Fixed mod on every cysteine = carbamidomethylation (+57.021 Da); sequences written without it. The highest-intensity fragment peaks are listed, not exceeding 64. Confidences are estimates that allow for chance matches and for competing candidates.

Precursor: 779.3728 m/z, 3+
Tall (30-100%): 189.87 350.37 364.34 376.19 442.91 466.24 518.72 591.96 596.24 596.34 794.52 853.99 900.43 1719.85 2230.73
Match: IDFLVNNGGGQFSSPAEHMTSK - 60%
Peak assignments: 376.19 = b3 | 900.43 = y8 | 466.24 = y4

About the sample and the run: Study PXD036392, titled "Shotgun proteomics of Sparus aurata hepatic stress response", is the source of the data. Organism: Sparus aurata. Sample conditions: material: liver; trial: overcrowding; time: 54 days. Digested with trypsin. Acquisition was done on Q Exactive.